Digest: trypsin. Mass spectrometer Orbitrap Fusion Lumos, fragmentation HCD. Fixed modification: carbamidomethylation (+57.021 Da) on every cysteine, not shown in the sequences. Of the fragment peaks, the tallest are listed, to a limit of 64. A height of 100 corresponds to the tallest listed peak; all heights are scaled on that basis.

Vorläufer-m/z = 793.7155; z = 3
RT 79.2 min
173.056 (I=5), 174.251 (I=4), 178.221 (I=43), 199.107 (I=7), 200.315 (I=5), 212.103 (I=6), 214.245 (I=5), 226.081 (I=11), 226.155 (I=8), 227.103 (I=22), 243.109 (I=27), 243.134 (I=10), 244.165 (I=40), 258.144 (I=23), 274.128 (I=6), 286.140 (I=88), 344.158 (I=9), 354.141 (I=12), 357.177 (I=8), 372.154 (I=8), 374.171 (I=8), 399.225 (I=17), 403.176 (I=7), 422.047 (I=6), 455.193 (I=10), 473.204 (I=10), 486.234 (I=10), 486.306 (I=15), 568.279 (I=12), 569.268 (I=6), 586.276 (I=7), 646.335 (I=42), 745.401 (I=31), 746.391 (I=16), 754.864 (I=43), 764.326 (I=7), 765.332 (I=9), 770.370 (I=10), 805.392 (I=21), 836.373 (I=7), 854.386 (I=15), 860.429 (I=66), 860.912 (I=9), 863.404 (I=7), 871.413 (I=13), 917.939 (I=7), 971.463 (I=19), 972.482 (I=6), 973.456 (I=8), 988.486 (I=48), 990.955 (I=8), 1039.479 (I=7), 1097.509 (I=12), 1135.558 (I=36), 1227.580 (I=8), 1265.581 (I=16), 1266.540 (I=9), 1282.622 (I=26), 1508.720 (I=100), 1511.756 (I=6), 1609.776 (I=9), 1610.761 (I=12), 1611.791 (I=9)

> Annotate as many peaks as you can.
244.165,y2
486.306,y3
646.335,y4
745.401,y5
860.429,y6
988.486,y7
1135.558,y8
568.279,y8^2+
1282.622,y9
1508.720,y11
754.864,y11^2+
1609.776,y12
805.392,y12^2+
990.955,y15^2+
173.056,b2
286.140,b3
399.225,b4
770.370,b7
871.413,b8
1097.509,b10
226.155,y2-18
971.463,y7-17
486.234,y7-17^2+
860.912,y13-17^2+
854.386,b8-17
258.144,a3
199.107,internal-TP
227.103,internal-PE
243.109,internal-NQ
243.134,internal-LE
344.158,internal-NQT
354.141,internal-ENQ-18
357.177,internal-LEN
372.154,internal-ENQ
374.171,internal-PEF
403.176,internal-CK[+114.0429]
764.326,internal-PEFFQD

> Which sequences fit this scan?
{"DGLLENQTPEFFQDVCK[+114.0429]PK": "99%"}